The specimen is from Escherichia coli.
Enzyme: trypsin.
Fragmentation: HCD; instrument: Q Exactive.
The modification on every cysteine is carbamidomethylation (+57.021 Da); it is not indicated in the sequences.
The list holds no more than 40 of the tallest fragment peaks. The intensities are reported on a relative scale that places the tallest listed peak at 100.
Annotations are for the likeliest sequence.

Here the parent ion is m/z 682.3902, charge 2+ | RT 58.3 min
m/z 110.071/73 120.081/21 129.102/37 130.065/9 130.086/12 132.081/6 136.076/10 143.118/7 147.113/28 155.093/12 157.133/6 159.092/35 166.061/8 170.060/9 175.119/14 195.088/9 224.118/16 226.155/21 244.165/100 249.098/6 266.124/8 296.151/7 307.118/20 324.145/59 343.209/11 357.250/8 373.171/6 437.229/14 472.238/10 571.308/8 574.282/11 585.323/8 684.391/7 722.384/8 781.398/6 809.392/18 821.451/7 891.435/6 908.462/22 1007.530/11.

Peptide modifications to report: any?
No modifications to list.

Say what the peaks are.
244.165 → y2
110.071 → immonium H
324.145 → b2
129.102 → y1-H2O
159.092 → immonium W
147.113 → y1
908.462 → b8
226.155 → y2-H2O
809.392 → b7
437.229 → b3
130.086 → y1-NH3
1007.530 → b9
357.250 → y3
296.151 → a2
373.171 → int LDSG
781.398 → a7

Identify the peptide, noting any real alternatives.
WHLDSGLVVIPK
Confidence in the match: 99%
Next best: none close